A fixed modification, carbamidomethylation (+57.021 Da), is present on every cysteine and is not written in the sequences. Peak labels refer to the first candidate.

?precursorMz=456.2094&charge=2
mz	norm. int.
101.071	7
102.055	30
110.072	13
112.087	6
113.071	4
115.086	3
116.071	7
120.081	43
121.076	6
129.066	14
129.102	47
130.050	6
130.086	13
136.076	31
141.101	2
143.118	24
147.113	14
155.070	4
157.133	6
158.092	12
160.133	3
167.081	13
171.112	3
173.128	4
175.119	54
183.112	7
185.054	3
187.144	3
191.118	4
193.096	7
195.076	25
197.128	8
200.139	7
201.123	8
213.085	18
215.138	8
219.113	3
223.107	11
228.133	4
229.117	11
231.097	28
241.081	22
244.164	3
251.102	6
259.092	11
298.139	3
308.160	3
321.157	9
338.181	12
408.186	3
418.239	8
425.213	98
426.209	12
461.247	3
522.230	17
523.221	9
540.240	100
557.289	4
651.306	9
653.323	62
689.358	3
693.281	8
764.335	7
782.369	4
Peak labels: 102.055 (a1), 112.087 (immonium R-17), 136.076 (immonium Y), 158.092 (y1-17), 175.119 (y1), 201.123 (internal LD-28), 223.107 (internal SY-28), 229.117 (internal LD), 231.097 (a2), 241.081 (b2-18), 251.102 (internal SY), 259.092 (b2), 321.157 (y2-17), 338.181 (y2), 408.186 (y3-17), 425.213 (y3), 522.230 (y4-18), 540.240 (y4), 653.323 (y5), 782.369 (y6)
First choice: EELDSYR - 99%
Mods: none
Theoretical neutral mass: 910.4032 Da
Mass error: +1.1 ppm
Share of listed intensity explained: 57%
Residues the ladder does not order: none

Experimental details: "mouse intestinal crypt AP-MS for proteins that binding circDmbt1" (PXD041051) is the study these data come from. Material from Mus musculus was analysed. Recorded for this sample: material: intestinal crypt protein extract; treatment: control RNA probe pull-down; extract: biotin RNA probe pull-down eluate. The sample was digested using trypsin. How were the spectra acquired? On Q Exactive, using HCD.